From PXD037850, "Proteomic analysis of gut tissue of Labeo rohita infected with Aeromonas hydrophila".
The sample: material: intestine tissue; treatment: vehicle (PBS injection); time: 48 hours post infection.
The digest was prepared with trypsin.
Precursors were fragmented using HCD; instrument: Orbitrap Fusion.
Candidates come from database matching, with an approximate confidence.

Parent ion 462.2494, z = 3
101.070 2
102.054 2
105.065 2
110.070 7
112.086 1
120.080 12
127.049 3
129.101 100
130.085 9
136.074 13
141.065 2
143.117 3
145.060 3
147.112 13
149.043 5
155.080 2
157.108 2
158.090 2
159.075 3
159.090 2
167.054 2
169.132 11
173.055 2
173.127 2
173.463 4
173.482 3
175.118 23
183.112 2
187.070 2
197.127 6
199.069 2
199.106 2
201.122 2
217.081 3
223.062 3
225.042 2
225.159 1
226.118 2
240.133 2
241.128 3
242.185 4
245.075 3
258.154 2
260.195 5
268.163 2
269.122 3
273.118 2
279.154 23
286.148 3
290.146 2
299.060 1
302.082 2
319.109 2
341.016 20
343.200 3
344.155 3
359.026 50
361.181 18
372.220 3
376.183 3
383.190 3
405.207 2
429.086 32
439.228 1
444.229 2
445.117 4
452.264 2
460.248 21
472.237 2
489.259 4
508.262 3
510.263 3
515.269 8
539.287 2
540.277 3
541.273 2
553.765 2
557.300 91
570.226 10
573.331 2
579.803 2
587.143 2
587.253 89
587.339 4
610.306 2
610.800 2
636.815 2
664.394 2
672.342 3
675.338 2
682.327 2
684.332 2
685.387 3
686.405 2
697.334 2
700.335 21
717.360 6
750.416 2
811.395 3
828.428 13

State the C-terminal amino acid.
Arginine (R)

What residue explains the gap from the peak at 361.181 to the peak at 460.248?
It works out to 99.067, which fits valine (V) (residue mass 99.068).

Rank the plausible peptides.
* REWDLKPVADR (0.99)

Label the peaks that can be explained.
ion	m/z
y5	557.300
b4	587.253
y1	175.118
y5++	279.154
y4	460.248
b5	700.335
y3	361.181
b6	828.428
internal PV-CO	169.132
b4-NH3	570.226
internal PV	197.127
internal LK	242.185
b2	286.148
a5	672.342
y5-NH3	540.277
internal PVAD	383.190
y6	685.387
y3-NH3	344.155
b2-NH3	269.122
internal AD-CO	159.075
y6++	343.200
y1-NH3	158.090
y2-NH3	273.118
internal PVA	268.163
y5-H2O	539.287
W immonium	159.090
y1-H2O	157.108
E immonium	102.054
y2	290.146
a3	444.229
b5-H2O	682.327
internal AD	187.070
a2	258.154
R-NH3 immonium	112.086

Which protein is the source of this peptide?
Multifunctional fusion protein (H4Q32_023163, A0ABQ8M9U9), residues 160 to 170; it is shared, with other genes numbering 1.

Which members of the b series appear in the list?
b2, b4, b5 and b6.

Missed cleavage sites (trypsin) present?
1 skipped, after R1.

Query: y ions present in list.
y1, y2, y3, y4, y5 and y6.